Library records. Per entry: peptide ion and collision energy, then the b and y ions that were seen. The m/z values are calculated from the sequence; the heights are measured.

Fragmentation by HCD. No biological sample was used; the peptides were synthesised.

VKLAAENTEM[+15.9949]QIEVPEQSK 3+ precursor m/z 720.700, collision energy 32
147.113	13 y1;
228.171	12 b2;
234.145	4 y2;
294.653	6 y5^2+;
362.203	7 y3;
552.274	9 b10^2+;
588.299	100 y5;
687.367	23 y6;
816.410	46 y7;
929.494	19 y8;
956.505	15 b9;
1057.552	5 y9;
1103.540	6 b10

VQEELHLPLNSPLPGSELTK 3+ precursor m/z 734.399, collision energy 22
228.134	6 b2;
366.200	17 y7^2+;
471.269	39 y9^2+;
514.785	15 y10^2+;
530.295	10 b9^2+;
587.317	23 b10^2+;
628.348	93 y12^2+;
630.833	59 b11^2+;
634.341	11 y6;
676.875	7 y13^2+;
679.359	18 b12^2+;
731.393	100 y7;
733.417	6 y14^2+;
735.901	24 b13^2+;
844.477	8 y8;
849.446	12 b7;
923.009	14 y17^2+;
941.530	46 y9;
987.531	15 y18^2+;
1028.562	11 y10;
1059.583	10 b9;
1173.626	9 b10;
1260.658	18 b11;
1470.795	6 b13

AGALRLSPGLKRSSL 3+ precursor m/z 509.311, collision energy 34
129.066	14 b2;
132.102	4 y1;
200.103	5 b3;
219.134	1 y2;
235.148	2 b5^2+;
291.690	2 b6^2+;
295.685	5 y5^2+;
313.187	1 b4;
335.206	5 b7^2+;
352.227	6 y6^2+;
380.737	3 y7^2+;
383.732	2 b8^2+;
412.243	3 b9^2+;
429.264	38 y8^2+;
462.267	11 y4;
469.288	11 b5;
472.780	5 y9^2+;
529.322	2 y10^2+;
582.372	6 b6;
590.362	34 y5;
607.372	10 y11^2+;
610.883	2 b12^2+;
654.399	1 b13^2+;
663.914	19 y12^2+;
669.404	35 b7;
697.915	4 b14^2+;
699.433	38 y13^2+;
703.446	13 y6;
727.944	100 y14^2+;
760.468	32 y7;
823.478	20 b9;
857.520	25 y8;
936.562	4 b10;
944.552	4 y9;
1057.636	2 y10

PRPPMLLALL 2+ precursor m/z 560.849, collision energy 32
132.102	11 y1;
245.186	23 y2;
346.699	18 b6^2+;
403.241	36 b7^2+;
438.760	17 b8^2+;
692.391	52 b6;
805.475	38 b7;
876.512	100 b8;
989.596	13 b9

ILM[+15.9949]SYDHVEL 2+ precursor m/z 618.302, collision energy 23
132.102	8 y1;
227.175	42 b2;
261.145	4 y2;
374.211	22 b3;
438.700	5 b7^2+;
461.243	3 b4;
488.234	5 b8^2+;
497.272	4 y4;
505.218	28 y8^2+;
552.755	52 b9^2+;
561.760	32 y9^2+;
612.299	9 y5;
775.362	10 y6;
862.394	52 y7;
876.392	6 b7;
975.460	11 b8;
1009.430	100 y8;
1104.503	12 b9;
1122.514	16 y9

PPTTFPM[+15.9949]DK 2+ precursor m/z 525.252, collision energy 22
147.113	10 y1;
195.113	5 b2;
262.140	6 y2;
296.160	2 b3;
428.199	2 y7^2+;
476.726	100 y8^2+;
506.228	14 y4;
544.277	7 b5;
653.296	8 y5;
754.344	9 y6;
788.365	5 b7;
855.392	14 y7;
903.392	11 b8;
952.444	29 y8

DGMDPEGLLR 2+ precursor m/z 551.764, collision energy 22
173.056	4 b2;
175.119	6 y1;
288.203	9 y2;
304.096	23 b3;
342.706	21 y6^2+;
400.219	11 y7^2+;
401.287	3 y3;
419.123	56 b4;
458.309	7 y4;
465.739	9 y8^2+;
494.250	2 y9^2+;
516.176	1 b5;
587.351	4 y5;
645.218	2 b6;
684.404	100 y6;
799.431	49 y7;
815.324	4 b8;
928.408	2 b9;
930.471	3 y8

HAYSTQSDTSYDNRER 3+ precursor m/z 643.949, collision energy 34
175.119	17 y1;
209.103	85 b2;
287.656	25 y4^2+;
304.162	5 y2;
345.170	3 y5^2+;
372.167	8 b3;
459.199	3 b4;
470.218	3 y7^2+;
520.741	52 y8^2+;
560.246	2 b5;
574.306	23 y4;
578.255	3 y9^2+;
621.771	4 y10^2+;
685.800	5 y11^2+;
688.305	3 b6;
736.324	11 y12^2+;
779.840	38 y13^2+;
861.372	100 y14^2+;
878.364	2 b15^2+;
890.364	4 b8;
896.890	77 y15^2+;
939.428	2 y7;
1040.476	5 y8;
1356.534	2 b12

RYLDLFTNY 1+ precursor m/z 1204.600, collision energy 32
296.124	1 y2;
320.172	3 b2;
397.172	1 y3;
433.256	8 b3;
544.240	1 y4;
548.283	100 b4;
661.367	5 b5;
808.435	5 b6;
909.483	5 b7;
1023.526	11 b8

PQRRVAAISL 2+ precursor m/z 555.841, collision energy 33
132.102	58 y1;
219.134	100 y2;
226.119	7 b2;
354.717	16 b6^2+;
382.220	41 b3;
390.235	35 b7^2+;
446.777	49 b8^2+;
490.293	62 b9^2+;
507.314	14 y9^2+;
538.321	46 b4;
729.462	20 y7